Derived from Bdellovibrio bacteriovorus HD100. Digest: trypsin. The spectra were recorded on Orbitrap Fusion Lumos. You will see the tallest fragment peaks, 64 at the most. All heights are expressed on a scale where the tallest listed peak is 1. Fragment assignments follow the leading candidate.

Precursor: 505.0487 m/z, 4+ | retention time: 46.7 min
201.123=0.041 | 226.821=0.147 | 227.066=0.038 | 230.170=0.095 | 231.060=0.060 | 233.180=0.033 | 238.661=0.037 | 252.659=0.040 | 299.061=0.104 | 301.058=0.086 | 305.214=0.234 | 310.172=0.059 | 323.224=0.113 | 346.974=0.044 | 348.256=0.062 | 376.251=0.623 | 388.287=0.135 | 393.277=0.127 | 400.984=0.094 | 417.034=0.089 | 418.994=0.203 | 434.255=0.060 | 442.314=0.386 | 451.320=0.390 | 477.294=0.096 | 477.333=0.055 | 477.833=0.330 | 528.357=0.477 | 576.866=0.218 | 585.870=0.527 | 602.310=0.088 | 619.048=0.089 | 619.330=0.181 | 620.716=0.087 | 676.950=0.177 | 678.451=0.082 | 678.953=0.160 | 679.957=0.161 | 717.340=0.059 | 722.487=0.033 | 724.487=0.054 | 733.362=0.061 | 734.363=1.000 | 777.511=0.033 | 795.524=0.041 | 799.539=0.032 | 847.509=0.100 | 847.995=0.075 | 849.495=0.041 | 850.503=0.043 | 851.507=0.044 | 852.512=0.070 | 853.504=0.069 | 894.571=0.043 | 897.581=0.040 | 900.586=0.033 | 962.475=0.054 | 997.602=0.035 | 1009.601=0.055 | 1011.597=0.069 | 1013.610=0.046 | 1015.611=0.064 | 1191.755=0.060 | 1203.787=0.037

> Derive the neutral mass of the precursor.
It is 2016.166 Da, since (m/z − 1.00728) × 4 gives that value.

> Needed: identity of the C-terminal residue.
Residue: lysine (K).

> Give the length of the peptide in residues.
10 residues.

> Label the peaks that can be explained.
m/z 451.320: y1
m/z 442.314: y2^2+
m/z 477.833: y3^2+
m/z 528.357: y4^2+
m/z 585.870: y5^2+
m/z 376.251: b1
m/z 619.330: b3
m/z 734.363: b4
m/z 962.475: b6
m/z 576.866: y5-H2O^2+
m/z 602.310: b3-NH3
m/z 717.340: b4-NH3
m/z 348.256: a1
m/z 231.060: internal DD
m/z 305.214: cleaved tag

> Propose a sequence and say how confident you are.
1. [+304.2071]-AQDDLDTAK[+304.2071]K[+304.2071] (0.99)

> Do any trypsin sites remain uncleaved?
The missed-cleavage count is 1, with no cut after K9.